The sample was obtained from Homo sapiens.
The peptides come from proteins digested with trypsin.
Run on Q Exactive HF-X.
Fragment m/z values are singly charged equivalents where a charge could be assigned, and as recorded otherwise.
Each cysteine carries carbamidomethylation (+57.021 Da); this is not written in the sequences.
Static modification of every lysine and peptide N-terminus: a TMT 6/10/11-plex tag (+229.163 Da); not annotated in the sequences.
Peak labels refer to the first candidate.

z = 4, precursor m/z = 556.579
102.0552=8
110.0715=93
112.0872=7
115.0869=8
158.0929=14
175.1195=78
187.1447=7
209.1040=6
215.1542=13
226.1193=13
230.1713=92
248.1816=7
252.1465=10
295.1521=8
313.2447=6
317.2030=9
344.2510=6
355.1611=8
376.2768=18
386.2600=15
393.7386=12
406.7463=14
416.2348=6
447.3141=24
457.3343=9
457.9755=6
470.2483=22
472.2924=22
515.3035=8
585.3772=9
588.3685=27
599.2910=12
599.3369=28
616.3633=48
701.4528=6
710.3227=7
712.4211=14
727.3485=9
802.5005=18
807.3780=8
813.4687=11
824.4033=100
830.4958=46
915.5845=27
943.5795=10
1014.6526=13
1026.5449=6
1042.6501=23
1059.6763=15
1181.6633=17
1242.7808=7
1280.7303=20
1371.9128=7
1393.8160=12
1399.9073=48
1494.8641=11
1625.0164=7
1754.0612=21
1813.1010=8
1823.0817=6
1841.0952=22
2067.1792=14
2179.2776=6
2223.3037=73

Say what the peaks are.
175.1195 -> y(1) +R | 470.2483 -> y(4) +SAH | 599.2910 -> y(5) +E | 727.3485 -> y(6) +Q | 824.4033 -> y(7) +P | 1181.6633 -> y(8) +K | 1280.7303 -> y(9) +V | 1393.8160 -> y(10) +I | 1494.8641 -> y(11) +T | 616.3633 -> b(3) +RTE | 830.4958 -> b(5) +IT | 943.5795 -> b(6) +I | 472.2924 -> b(6)++ | 1042.6501 -> b(7) +V | 1399.9073 -> b(8) +K | 1625.0164 -> b(10) +PQ | 1754.0612 -> b(11) +E | 1841.0952 -> b(12) +S | 158.0929 -> y(1)-NH3 | 295.1521 -> y(2)-NH3 | 710.3227 -> y(6)-NH3 | 807.3780 -> y(7)-NH3 | 599.3369 -> b(3)-NH3 | 712.4211 -> b(4)-NH3 | 813.4687 -> b(5)-NH3 | 406.7463 -> b(5)-H2O++ | 1823.0817 -> b(12)-H2O | 588.3685 -> a(3) | 802.5005 -> a(5) | 915.5845 -> a(6) | 1014.6526 -> a(7) | 1371.9128 -> a(8) | 1813.1010 -> a(12) | 2223.3037 -> p | 209.1040 -> internal-AH | 226.1193 -> internal-PQ | 355.1611 -> internal-PQE | 457.3343 -> internal-VK | 102.0552 -> E immonium | 110.0715 -> H immonium | 112.0872 -> R-NH3 immonium | 230.1713 -> cleaved tag

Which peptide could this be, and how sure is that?
RTEITIVKPQESAHR (near certain)

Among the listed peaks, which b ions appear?
b3, b5, b6, b7, b8, b10, b11 and b12.

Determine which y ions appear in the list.
y1, y4, y5, y6, y7, y8, y9, y10 and y11.

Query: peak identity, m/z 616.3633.
Peak m/z 616.3633 -> b(3): the first 3 residues (RTE), charge 1+.